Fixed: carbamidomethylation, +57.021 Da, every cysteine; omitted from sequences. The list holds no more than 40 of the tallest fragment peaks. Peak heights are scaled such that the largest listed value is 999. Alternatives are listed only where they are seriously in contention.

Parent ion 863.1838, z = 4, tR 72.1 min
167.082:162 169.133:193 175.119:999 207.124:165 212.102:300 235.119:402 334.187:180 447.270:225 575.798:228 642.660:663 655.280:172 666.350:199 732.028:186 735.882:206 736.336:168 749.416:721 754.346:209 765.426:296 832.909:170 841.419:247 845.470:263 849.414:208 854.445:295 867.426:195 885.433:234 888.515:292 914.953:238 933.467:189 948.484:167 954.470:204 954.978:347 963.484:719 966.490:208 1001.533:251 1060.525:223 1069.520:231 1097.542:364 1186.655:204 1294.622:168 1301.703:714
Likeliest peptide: EYQPHVIVSTTGPNPFTTLTDRELEEYRR at M+1
Confidence: 0.90
Calculated mass: 3447.7059 Da
Matched intensity: 62%
Source protein: Alpha-adducin (ADD1, P35611)
Species: Homo sapiens
Neutral mass: 3448.706 Da (M+1 peak)
Order not shown by the fragments: E1-H5, S9-T11, G12-N14, T17-D21, R22-R28
Fragment assignments:
mz,ion
175.119,y1
207.124,internal-PH-CO
212.102,internal-PN
235.119,internal-PH
334.187,internal-PHV
447.270,internal-PHVI
575.798,y8^2+
642.660,y15^3+
655.280,b5
732.028,y18^3+
736.336,b6-H2O
754.346,b6
832.909,y13-NH3^2+
841.419,y13^2+
849.414,b7-H2O
867.426,b7
914.953,y14^2+
948.484,b8-H2O
954.470,y15-H2O^2+
954.978,y15-NH3^2+
963.484,y15^2+
966.490,b8
1060.525,y17-NH3^2+
1097.542,y18^2+
1294.622,b12-H2O

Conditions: Derived from Homo sapiens. Conditions of this sample: clinical group: histologically normal; time: adult; material: spinal cord; extract: SDS-PAGE gel protein fractionation; method: gel fractionation, LTQ Orbitrap Elite; fraction: 08. Peptides were generated by digestion with trypsin. Peptides were fragmented with HCD.